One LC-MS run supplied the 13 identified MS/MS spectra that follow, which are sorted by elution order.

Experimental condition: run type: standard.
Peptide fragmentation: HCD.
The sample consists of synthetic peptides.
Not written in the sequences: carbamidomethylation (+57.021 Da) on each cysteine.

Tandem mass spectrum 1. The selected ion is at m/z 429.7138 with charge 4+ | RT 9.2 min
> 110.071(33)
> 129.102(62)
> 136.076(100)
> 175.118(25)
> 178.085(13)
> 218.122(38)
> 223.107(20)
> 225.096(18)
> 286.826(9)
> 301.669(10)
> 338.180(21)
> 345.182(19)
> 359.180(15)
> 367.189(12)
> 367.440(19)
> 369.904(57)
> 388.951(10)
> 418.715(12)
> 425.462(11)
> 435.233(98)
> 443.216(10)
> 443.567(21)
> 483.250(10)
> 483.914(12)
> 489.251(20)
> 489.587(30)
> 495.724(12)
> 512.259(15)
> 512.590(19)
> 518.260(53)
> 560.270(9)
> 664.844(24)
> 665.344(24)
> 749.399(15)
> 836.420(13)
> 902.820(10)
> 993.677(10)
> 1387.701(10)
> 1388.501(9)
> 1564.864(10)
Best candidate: YSHQRAHSGEKPYR
Reliability: 0.99
Annotated peaks:
> 110.071(33) [imm H]
> 129.102(62) [none]
> 136.076(100) [imm Y]
> 175.118(25) [y1]
> 178.085(13) [none]
> 218.122(38) [y3++]
> 223.107(20) [a2]
> 225.096(18) [internal-SH]
> 286.826(9) [none]
> 301.669(10) [none]
> 338.180(21) [y2]
> 345.182(19) [none]
> 359.180(15) [none]
> 367.189(12) [y12++++]
> 367.440(19) [y12++++ isotope]
> 369.904(57) [none]
> 388.951(10) [none]
> 418.715(12) [y7++]
> 425.462(11) [prec-NH3++++]
> 435.233(98) [y3]
> 443.216(10) [none]
> 443.567(21) [y11+++]
> 483.250(10) [none]
> 483.914(12) [none]
> 489.251(20) [y12+++]
> 489.587(30) [y12+++ isotope]
> 495.724(12) [none]
> 512.259(15) [none]
> 512.590(19) [none]
> 518.260(53) [y13+++]
> 560.270(9) [none]
> 664.844(24) [y11++]
> 665.344(24) [y11++ isotope]
> 749.399(15) [y6]
> 836.420(13) [y7]
> 902.820(10) [none]
> 993.677(10) [none]
> 1387.701(10) [none]
> 1388.501(9) [none]
> 1564.864(10) [none]

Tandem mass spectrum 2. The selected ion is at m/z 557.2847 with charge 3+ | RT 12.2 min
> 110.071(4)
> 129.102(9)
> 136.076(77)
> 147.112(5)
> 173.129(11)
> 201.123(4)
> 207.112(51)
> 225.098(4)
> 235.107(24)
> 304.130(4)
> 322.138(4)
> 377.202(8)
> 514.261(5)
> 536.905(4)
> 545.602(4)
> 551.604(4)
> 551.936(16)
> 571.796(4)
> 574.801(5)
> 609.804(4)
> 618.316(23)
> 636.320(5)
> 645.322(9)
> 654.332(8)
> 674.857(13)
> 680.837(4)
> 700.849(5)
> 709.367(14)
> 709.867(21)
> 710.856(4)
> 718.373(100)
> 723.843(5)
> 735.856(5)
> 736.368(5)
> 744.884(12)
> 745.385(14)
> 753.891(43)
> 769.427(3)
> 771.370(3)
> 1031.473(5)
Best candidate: YASLSNHQRVHTEK
Reliability: 0.99
Annotated peaks:
> 110.071(4) [imm H]
> 129.102(9) [y1-H2O]
> 136.076(77) [imm Y]
> 147.112(5) [y1]
> 173.129(11) [internal-SL-CO]
> 201.123(4) [internal-SL]
> 207.112(51) [a2]
> 225.098(4) [none]
> 235.107(24) [b2]
> 304.130(4) [b3-H2O]
> 322.138(4) [b3]
> 377.202(8) [y3]
> 514.261(5) [y4]
> 536.905(4) [none]
> 545.602(4) [none]
> 551.604(4) [prec-NH3+++]
> 551.936(16) [none]
> 571.796(4) [none]
> 574.801(5) [y9++]
> 609.804(4) [y10-NH3++]
> 618.316(23) [y10++]
> 636.320(5) [none]
> 645.322(9) [none]
> 654.332(8) [none]
> 674.857(13) [y11++]
> 680.837(4) [none]
> 700.849(5) [none]
> 709.367(14) [y12-H2O++]
> 709.867(21) [y12-H2O++ isotope]
> 710.856(4) [none]
> 718.373(100) [y12++]
> 723.843(5) [none]
> 735.856(5) [none]
> 736.368(5) [none]
> 744.884(12) [y13-H2O++]
> 745.385(14) [y13-NH3++]
> 753.891(43) [y13++]
> 769.427(3) [y6]
> 771.370(3) [none]
> 1031.473(5) [none]

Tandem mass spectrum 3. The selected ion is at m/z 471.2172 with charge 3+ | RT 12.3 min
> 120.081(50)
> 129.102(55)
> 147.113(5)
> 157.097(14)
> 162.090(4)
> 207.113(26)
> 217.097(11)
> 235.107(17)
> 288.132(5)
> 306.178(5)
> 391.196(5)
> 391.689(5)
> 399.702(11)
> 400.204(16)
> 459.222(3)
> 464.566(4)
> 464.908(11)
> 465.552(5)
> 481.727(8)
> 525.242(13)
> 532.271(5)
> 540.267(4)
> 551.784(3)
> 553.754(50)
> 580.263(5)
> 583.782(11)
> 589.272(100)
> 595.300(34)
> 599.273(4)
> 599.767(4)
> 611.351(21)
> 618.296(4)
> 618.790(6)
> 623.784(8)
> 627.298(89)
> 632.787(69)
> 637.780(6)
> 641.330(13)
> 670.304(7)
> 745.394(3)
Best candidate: FSAGSGCGRPSSNK
Reliability: 0.99
Annotated peaks:
> 120.081(50) [imm F]
> 129.102(55) [y1-H2O]
> 147.113(5) [y1]
> 157.097(14) [none]
> 162.090(4) [none]
> 207.113(26) [a2]
> 217.097(11) [b2-H2O]
> 235.107(17) [b2]
> 288.132(5) [b3-H2O]
> 306.178(5) [none]
> 391.196(5) [none]
> 391.689(5) [none]
> 399.702(11) [none]
> 400.204(16) [none]
> 459.222(3) [none]
> 464.566(4) [none]
> 464.908(11) [none]
> 465.552(5) [none]
> 481.727(8) [y9++]
> 525.242(13) [y10++]
> 532.271(5) [y5]
> 540.267(4) [none]
> 551.784(3) [none]
> 553.754(50) [y11++]
> 580.263(5) [y12-H2O++]
> 583.782(11) [none]
> 589.272(100) [y12++]
> 595.300(34) [none]
> 599.273(4) [none]
> 599.767(4) [none]
> 611.351(21) [none]
> 618.296(4) [none]
> 618.790(6) [none]
> 623.784(8) [y13-H2O++]
> 627.298(89) [none]
> 632.787(69) [y13++]
> 637.780(6) [none]
> 641.330(13) [none]
> 670.304(7) [none]
> 745.394(3) [y7]

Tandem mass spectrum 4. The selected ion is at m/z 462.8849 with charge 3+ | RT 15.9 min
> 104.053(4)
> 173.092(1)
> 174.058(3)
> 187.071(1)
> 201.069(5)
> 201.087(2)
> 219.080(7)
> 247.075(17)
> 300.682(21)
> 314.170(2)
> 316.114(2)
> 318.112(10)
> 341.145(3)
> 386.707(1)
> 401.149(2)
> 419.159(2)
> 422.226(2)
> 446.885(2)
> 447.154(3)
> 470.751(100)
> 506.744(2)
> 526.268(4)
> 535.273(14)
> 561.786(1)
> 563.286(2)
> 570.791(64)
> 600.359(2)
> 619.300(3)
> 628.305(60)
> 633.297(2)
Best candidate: MDAEPAGDTRAPR
Reliability: 0.99
Annotated peaks:
> 104.053(4) [imm M]
> 173.092(1) [internal-AE-CO]
> 174.058(3) [none]
> 187.071(1) [internal-DA]
> 201.069(5) [none]
> 201.087(2) [internal-AE]
> 219.080(7) [a2]
> 247.075(17) [b2]
> 300.682(21) [y5++]
> 314.170(2) [none]
> 316.114(2) [internal-DAE]
> 318.112(10) [b3]
> 341.145(3) [internal-PAGD]
> 386.707(1) [y7++]
> 401.149(2) [none]
> 419.159(2) [a4]
> 422.226(2) [y8++]
> 446.885(2) [none]
> 447.154(3) [b4]
> 470.751(100) [y9++]
> 506.744(2) [none]
> 526.268(4) [y10-H2O++]
> 535.273(14) [y10++]
> 561.786(1) [y11-H2O++]
> 563.286(2) [none]
> 570.791(64) [y11++]
> 600.359(2) [y5]
> 619.300(3) [y12-H2O++]
> 628.305(60) [y12++]
> 633.297(2) [none]

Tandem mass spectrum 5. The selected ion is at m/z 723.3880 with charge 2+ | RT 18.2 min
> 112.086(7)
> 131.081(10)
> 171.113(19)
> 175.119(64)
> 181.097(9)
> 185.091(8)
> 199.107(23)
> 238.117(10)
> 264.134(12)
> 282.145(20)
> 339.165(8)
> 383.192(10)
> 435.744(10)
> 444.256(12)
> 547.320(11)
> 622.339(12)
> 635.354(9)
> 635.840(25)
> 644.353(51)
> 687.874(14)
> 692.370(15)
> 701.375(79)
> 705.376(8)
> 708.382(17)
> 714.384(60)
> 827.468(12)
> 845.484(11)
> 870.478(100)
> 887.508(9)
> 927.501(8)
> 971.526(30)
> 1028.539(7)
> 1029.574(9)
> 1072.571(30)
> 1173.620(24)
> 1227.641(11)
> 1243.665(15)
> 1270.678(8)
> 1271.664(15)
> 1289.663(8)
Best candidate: ASPTTTPSRASLTR
Reliability: 0.90
Annotated peaks:
> 112.086(7) [imm R-NH3]
> 131.081(10) [a2]
> 171.113(19) [internal-PT-CO]
> 175.119(64) [y1]
> 181.097(9) [internal-PT-H2O]
> 185.091(8) [internal-SP]
> 199.107(23) [internal-PT]
> 238.117(10) [b3-H2O]
> 264.134(12) [none]
> 282.145(20) [none]
> 339.165(8) [b4-H2O]
> 383.192(10) [none]
> 435.744(10) [y8-NH3++]
> 444.256(12) [y8++]
> 547.320(11) [y5]
> 622.339(12) [none]
> 635.354(9) [y12-H2O++]
> 635.840(25) [y12-NH3++]
> 644.353(51) [y12++]
> 687.874(14) [y13++]
> 692.370(15) [none]
> 701.375(79) [none]
> 705.376(8) [none]
> 708.382(17) [none]
> 714.384(60) [prec-H2O++]
> 827.468(12) [none]
> 845.484(11) [none]
> 870.478(100) [y8-NH3]
> 887.508(9) [y8]
> 927.501(8) [none]
> 971.526(30) [y9-NH3]
> 1028.539(7) [none]
> 1029.574(9) [none]
> 1072.571(30) [y10-NH3]
> 1173.620(24) [y11-NH3]
> 1227.641(11) [none]
> 1243.665(15) [a13]
> 1270.678(8) [y12-NH3]
> 1271.664(15) [b13]
> 1289.663(8) [none]

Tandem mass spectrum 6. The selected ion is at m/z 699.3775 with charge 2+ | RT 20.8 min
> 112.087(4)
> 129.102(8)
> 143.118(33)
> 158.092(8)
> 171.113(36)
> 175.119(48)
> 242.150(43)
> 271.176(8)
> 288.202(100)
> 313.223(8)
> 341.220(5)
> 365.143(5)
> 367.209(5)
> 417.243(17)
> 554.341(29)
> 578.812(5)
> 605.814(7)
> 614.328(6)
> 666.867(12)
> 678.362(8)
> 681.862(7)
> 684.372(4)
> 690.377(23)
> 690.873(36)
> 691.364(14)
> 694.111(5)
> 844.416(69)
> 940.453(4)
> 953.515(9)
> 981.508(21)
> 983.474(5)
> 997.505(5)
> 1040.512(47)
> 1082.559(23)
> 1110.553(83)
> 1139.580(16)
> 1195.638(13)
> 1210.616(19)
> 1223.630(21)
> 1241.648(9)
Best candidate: AVAVGRPSNEELR
Reliability: 0.99
Annotated peaks:
> 112.087(4) [imm R-NH3]
> 129.102(8) [none]
> 143.118(33) [a2]
> 158.092(8) [y1-NH3]
> 171.113(36) [b2]
> 175.119(48) [y1]
> 242.150(43) [b3]
> 271.176(8) [y2-NH3]
> 288.202(100) [y2]
> 313.223(8) [a4]
> 341.220(5) [b4]
> 365.143(5) [none]
> 367.209(5) [none]
> 417.243(17) [y3]
> 554.341(29) [b6]
> 578.812(5) [y10++]
> 605.814(7) [y11-NH3++]
> 614.328(6) [y11++]
> 666.867(12) [none]
> 678.362(8) [none]
> 681.862(7) [none]
> 684.372(4) [none]
> 690.377(23) [prec-H2O++]
> 690.873(36) [prec-H2O++ isotope]
> 691.364(14) [none]
> 694.111(5) [none]
> 844.416(69) [y7]
> 940.453(4) [none]
> 953.515(9) [a10]
> 981.508(21) [b10]
> 983.474(5) [none]
> 997.505(5) [none]
> 1040.512(47) [y9-NH3]
> 1082.559(23) [a11]
> 1110.553(83) [b11]
> 1139.580(16) [y10-NH3]
> 1195.638(13) [a12]
> 1210.616(19) [y11-NH3]
> 1223.630(21) [b12]
> 1241.648(9) [none]

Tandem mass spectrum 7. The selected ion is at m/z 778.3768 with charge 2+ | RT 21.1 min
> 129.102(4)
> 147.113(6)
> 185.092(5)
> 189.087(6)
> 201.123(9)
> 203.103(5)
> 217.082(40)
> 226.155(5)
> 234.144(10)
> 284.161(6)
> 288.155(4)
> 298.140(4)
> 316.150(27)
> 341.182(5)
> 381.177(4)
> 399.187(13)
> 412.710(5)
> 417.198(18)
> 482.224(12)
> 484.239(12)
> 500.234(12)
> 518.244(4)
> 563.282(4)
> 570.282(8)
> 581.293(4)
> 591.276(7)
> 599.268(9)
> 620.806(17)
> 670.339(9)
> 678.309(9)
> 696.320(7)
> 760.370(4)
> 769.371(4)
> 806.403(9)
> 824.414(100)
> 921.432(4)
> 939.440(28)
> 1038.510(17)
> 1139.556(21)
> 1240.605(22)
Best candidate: TDVTTVDPKDSYSK
Reliability: 0.99
Annotated peaks:
> 129.102(4) [y1-H2O]
> 147.113(6) [y1]
> 185.092(5) [internal-TT-H2O]
> 189.087(6) [a2]
> 201.123(9) [internal-VT]
> 203.103(5) [internal-TT]
> 217.082(40) [b2]
> 226.155(5) [internal-PK]
> 234.144(10) [y2]
> 284.161(6) [none]
> 288.155(4) [a3]
> 298.140(4) [b3-H2O]
> 316.150(27) [b3]
> 341.182(5) [internal-DPK]
> 381.177(4) [none]
> 399.187(13) [b4-H2O]
> 412.710(5) [y7++]
> 417.198(18) [b4]
> 482.224(12) [none]
> 484.239(12) [y4]
> 500.234(12) [b5-H2O]
> 518.244(4) [b5]
> 563.282(4) [none]
> 570.282(8) [y10++]
> 581.293(4) [none]
> 591.276(7) [internal-PKDSY]
> 599.268(9) [y5]
> 620.806(17) [y11++]
> 670.339(9) [y12++]
> 678.309(9) [internal-PKDSYS]
> 696.320(7) [b13-H2O++]
> 760.370(4) [none]
> 769.371(4) [prec-H2O++]
> 806.403(9) [y7-H2O]
> 824.414(100) [y7]
> 921.432(4) [y8-H2O]
> 939.440(28) [y8]
> 1038.510(17) [y9]
> 1139.556(21) [y10]
> 1240.605(22) [y11]

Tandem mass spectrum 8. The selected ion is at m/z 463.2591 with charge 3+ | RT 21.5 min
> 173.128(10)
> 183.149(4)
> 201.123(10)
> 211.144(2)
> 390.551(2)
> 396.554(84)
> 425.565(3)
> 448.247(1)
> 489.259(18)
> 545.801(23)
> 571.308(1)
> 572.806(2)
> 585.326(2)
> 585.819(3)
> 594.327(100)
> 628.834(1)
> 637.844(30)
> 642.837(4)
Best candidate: ISPLARAGSSSVSR
Reliability: 0.90
Annotated peaks:
> 173.128(10) [a2]
> 183.149(4) [internal-PL-CO]
> 201.123(10) [b2]
> 211.144(2) [internal-PL]
> 390.551(2) [none]
> 396.554(84) [y12+++]
> 425.565(3) [y13+++]
> 448.247(1) [y4]
> 489.259(18) [y10++]
> 545.801(23) [y11++]
> 571.308(1) [none]
> 572.806(2) [none]
> 585.326(2) [y12-H2O++]
> 585.819(3) [y12-NH3++]
> 594.327(100) [y12++]
> 628.834(1) [y13-H2O++]
> 637.844(30) [y13++]
> 642.837(4) [none]

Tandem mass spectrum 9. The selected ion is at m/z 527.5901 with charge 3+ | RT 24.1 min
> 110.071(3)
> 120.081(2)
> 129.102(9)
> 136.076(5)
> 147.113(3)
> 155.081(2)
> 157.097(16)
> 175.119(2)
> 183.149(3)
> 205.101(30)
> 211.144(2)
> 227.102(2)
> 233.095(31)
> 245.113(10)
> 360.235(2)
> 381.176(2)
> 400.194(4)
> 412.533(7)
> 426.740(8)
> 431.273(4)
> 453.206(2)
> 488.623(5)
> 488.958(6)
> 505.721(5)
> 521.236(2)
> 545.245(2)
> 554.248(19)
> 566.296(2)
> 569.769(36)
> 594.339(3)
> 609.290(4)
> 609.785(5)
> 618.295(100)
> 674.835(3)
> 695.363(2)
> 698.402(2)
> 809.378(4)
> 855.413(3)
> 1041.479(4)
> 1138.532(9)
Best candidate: TMIPPGECTYAGRK
Reliability: 0.99
Annotated peaks:
> 110.071(3) [none]
> 120.081(2) [none]
> 129.102(9) [y1-H2O]
> 136.076(5) [imm Y]
> 147.113(3) [y1]
> 155.081(2) [internal-PG]
> 157.097(16) [none]
> 175.119(2) [none]
> 183.149(3) [internal-IP-CO]
> 205.101(30) [a2]
> 211.144(2) [internal-IP]
> 227.102(2) [none]
> 233.095(31) [b2]
> 245.113(10) [none]
> 360.235(2) [y3]
> 381.176(2) [internal-PPGE]
> 400.194(4) [none]
> 412.533(7) [y11+++]
> 426.740(8) [none]
> 431.273(4) [y4]
> 453.206(2) [none]
> 488.623(5) [none]
> 488.958(6) [none]
> 505.721(5) [none]
> 521.236(2) [none]
> 545.245(2) [none]
> 554.248(19) [none]
> 566.296(2) [none]
> 569.769(36) [y10++]
> 594.339(3) [y5]
> 609.290(4) [y11-H2O++]
> 609.785(5) [y11-NH3++]
> 618.295(100) [y11++]
> 674.835(3) [y12++]
> 695.363(2) [none]
> 698.402(2) [none]
> 809.378(4) [none]
> 855.413(3) [y7]
> 1041.479(4) [y9]
> 1138.532(9) [y10]

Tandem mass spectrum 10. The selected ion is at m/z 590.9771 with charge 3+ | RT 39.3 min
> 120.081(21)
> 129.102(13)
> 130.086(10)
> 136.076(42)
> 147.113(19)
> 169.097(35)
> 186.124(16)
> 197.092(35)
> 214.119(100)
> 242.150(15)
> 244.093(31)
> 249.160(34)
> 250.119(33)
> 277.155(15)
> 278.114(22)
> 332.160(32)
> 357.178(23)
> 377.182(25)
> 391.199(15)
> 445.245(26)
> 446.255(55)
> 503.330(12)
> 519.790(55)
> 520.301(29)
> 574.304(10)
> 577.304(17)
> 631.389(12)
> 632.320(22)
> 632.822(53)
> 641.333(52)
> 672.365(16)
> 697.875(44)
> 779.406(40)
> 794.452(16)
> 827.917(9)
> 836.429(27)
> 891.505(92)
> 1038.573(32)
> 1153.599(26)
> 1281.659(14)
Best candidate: VNYLQDFPYQRSLK
Reliability: 0.99
Annotated peaks:
> 120.081(21) [imm F]
> 129.102(13) [y1-H2O]
> 130.086(10) [y1-NH3]
> 136.076(42) [imm Y]
> 147.113(19) [y1]
> 169.097(35) [none]
> 186.124(16) [a2]
> 197.092(35) [b2-NH3]
> 214.119(100) [b2]
> 242.150(15) [internal-LQ]
> 244.093(31) [internal-QD]
> 249.160(34) [internal-YL-CO]
> 250.119(33) [internal-NY-CO]
> 277.155(15) [internal-YL]
> 278.114(22) [internal-NY]
> 332.160(32) [none]
> 357.178(23) [internal-LQD]
> 377.182(25) [b3]
> 391.199(15) [internal-NYL]
> 445.245(26) [none]
> 446.255(55) [y7++]
> 503.330(12) [y4]
> 519.790(55) [y8++]
> 520.301(29) [none]
> 574.304(10) [none]
> 577.304(17) [y9++]
> 631.389(12) [y5]
> 632.320(22) [none]
> 632.822(53) [y10-NH3++]
> 641.333(52) [y10++]
> 672.365(16) [none]
> 697.875(44) [y11++]
> 779.406(40) [y12++]
> 794.452(16) [y6]
> 827.917(9) [y13-NH3++]
> 836.429(27) [y13++]
> 891.505(92) [y7]
> 1038.573(32) [y8]
> 1153.599(26) [y9]
> 1281.659(14) [y10]

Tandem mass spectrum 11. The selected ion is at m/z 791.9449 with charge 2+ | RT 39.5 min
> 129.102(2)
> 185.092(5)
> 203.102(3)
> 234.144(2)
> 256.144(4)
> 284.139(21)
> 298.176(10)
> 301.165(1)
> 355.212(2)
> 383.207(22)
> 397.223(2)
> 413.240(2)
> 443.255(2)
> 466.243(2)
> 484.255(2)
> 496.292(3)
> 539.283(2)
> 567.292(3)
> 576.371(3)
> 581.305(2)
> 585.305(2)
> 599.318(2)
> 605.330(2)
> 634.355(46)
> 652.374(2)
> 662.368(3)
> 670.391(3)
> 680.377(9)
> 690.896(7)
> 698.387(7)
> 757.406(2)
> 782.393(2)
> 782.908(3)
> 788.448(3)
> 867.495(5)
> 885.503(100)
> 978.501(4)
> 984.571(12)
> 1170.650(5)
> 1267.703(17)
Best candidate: TTLPWVPPDTKLSK
Reliability: 0.99
Annotated peaks:
> 129.102(2) [y1-H2O]
> 185.092(5) [b2-H2O]
> 203.102(3) [b2]
> 234.144(2) [y2]
> 256.144(4) [internal-PW-CO]
> 284.139(21) [internal-PW]
> 298.176(10) [b3-H2O]
> 301.165(1) [none]
> 355.212(2) [none]
> 383.207(22) [internal-PWV]
> 397.223(2) [internal-LPW]
> 413.240(2) [b4]
> 443.255(2) [y8++]
> 466.243(2) [none]
> 484.255(2) [none]
> 496.292(3) [internal-LPWV]
> 539.283(2) [internal-PPDTK]
> 567.292(3) [none]
> 576.371(3) [y5]
> 581.305(2) [b5-H2O]
> 585.305(2) [none]
> 599.318(2) [b5]
> 605.330(2) [none]
> 634.355(46) [y11++]
> 652.374(2) [none]
> 662.368(3) [none]
> 670.391(3) [a6]
> 680.377(9) [b6-H2O]
> 690.896(7) [y12++]
> 698.387(7) [b6]
> 757.406(2) [none]
> 782.393(2) [none]
> 782.908(3) [none]
> 788.448(3) [y7]
> 867.495(5) [y8-H2O]
> 885.503(100) [y8]
> 978.501(4) [none]
> 984.571(12) [y9]
> 1170.650(5) [y10]
> 1267.703(17) [y11]

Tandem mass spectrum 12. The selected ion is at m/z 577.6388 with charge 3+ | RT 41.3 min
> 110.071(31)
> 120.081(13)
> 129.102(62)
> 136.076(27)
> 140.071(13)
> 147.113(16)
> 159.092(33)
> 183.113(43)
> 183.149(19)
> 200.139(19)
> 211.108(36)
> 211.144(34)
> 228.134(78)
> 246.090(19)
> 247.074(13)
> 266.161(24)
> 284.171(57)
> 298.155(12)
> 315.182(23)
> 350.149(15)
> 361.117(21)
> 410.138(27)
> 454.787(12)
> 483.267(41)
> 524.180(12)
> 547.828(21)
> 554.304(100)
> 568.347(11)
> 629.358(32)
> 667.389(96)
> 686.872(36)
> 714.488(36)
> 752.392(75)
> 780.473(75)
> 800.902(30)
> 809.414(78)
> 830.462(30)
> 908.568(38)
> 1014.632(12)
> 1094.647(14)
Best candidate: LNMDYWKILAAQHK
Reliability: 0.99
Annotated peaks:
> 110.071(31) [imm H]
> 120.081(13) [none]
> 129.102(62) [y1-H2O]
> 136.076(27) [imm Y]
> 140.071(13) [none]
> 147.113(16) [y1]
> 159.092(33) [imm W]
> 183.113(43) [none]
> 183.149(19) [none]
> 200.139(19) [a2]
> 211.108(36) [b2-NH3]
> 211.144(34) [none]
> 228.134(78) [b2]
> 246.090(19) [internal-NM]
> 247.074(13) [internal-MD]
> 266.161(24) [y2-H2O]
> 284.171(57) [y2]
> 298.155(12) [none]
> 315.182(23) [internal-WK]
> 350.149(15) [internal-YW]
> 361.117(21) [internal-NMD]
> 410.138(27) [internal-MDY]
> 454.787(12) [y8++]
> 483.267(41) [y4]
> 524.180(12) [internal-NMDY]
> 547.828(21) [y9++]
> 554.304(100) [y5]
> 568.347(11) [none]
> 629.358(32) [y10++]
> 667.389(96) [y6]
> 686.872(36) [y11++]
> 714.488(36) [none]
> 752.392(75) [y12++]
> 780.473(75) [y7]
> 800.902(30) [y13-NH3++]
> 809.414(78) [y13++]
> 830.462(30) [none]
> 908.568(38) [y8]
> 1014.632(12) [none]
> 1094.647(14) [y9]

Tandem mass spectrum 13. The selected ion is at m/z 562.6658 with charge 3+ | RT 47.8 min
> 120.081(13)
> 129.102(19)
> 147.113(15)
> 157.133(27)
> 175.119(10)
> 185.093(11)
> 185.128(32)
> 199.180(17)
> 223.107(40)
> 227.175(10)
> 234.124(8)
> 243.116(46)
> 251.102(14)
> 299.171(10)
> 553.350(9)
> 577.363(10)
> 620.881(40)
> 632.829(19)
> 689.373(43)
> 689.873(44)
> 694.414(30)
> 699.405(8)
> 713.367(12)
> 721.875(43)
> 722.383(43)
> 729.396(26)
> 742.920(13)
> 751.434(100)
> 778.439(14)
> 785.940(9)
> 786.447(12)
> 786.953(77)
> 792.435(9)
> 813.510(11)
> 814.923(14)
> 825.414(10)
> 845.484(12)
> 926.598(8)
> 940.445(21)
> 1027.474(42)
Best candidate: IANFSNLLFLHLKR
Reliability: 0.99
Annotated peaks:
> 120.081(13) [imm F]
> 129.102(19) [none]
> 147.113(15) [none]
> 157.133(27) [a2]
> 175.119(10) [y1]
> 185.093(11) [none]
> 185.128(32) [b2]
> 199.180(17) [internal-LL-CO]
> 223.107(40) [none]
> 227.175(10) [internal-LL]
> 234.124(8) [none]
> 243.116(46) [none]
> 251.102(14) [none]
> 299.171(10) [b3]
> 553.350(9) [none]
> 577.363(10) [y9++]
> 620.881(40) [y10++]
> 632.829(19) [none]
> 689.373(43) [none]
> 689.873(44) [none]
> 694.414(30) [y11++]
> 699.405(8) [none]
> 713.367(12) [none]
> 721.875(43) [none]
> 722.383(43) [none]
> 729.396(26) [none]
> 742.920(13) [y12-NH3++]
> 751.434(100) [y12++]
> 778.439(14) [y13-NH3++]
> 785.940(9) [none]
> 786.447(12) [none]
> 786.953(77) [y13++]
> 792.435(9) [none]
> 813.510(11) [y6]
> 814.923(14) [none]
> 825.414(10) [none]
> 845.484(12) [none]
> 926.598(8) [y7]
> 940.445(21) [none]
> 1027.474(42) [none]